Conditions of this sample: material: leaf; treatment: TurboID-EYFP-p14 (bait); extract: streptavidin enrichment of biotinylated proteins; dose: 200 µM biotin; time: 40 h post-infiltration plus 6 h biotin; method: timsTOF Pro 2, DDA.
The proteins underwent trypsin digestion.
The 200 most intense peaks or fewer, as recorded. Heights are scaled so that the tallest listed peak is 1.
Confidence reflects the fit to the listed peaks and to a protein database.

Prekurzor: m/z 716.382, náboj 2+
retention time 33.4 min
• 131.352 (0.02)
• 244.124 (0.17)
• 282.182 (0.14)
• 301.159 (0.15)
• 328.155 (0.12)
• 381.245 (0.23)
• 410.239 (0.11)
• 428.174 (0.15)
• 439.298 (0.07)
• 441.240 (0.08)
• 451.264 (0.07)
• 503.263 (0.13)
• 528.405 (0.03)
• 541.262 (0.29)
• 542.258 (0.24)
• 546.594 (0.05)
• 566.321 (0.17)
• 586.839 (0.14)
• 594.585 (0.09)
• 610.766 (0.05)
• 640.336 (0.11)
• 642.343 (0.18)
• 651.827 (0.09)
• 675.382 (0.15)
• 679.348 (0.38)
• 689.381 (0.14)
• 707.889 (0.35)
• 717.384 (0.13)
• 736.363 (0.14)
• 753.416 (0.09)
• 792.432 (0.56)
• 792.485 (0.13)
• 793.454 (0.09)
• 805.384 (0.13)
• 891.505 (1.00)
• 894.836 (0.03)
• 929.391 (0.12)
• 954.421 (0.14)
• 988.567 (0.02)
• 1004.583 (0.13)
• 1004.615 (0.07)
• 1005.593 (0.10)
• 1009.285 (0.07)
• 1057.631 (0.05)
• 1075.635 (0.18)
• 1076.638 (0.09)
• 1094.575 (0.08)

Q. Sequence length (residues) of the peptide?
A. Its length is 13 residues.

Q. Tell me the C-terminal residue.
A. R = arginine.

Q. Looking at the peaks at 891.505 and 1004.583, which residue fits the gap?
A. Delta = 113.078; match: leucine or isoleucine (L/I) (residue mass 113.084).

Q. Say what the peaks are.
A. internal PAI = 282.18, internal PAIV = 381.25, b(5) = 428.17, internal VLNN = 441.24, y(3) = 451.26, b(6) = 541.26, y(10)²⁺ = 586.84, b(7) = 640.34, y(5) = 679.35, b(8) = 753.42, y(6) = 792.43, y(7) = 891.51, y(8) = 1004.58, y(8) 13C = 1005.59, y(9) = 1075.64, y(9) 13C = 1076.64, b(11) = 1094.58

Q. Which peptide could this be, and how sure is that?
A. GSDPAIVLNNLYR
Certainty: confident, 99%
Also possible: none

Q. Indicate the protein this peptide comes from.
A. DNA gyrase subunit A, chloroplastic/mitochondrial (GYRA, Q5YLB5), residues 394 to 406; number of other genes with the same peptide: 2.

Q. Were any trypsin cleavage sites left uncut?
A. It has none.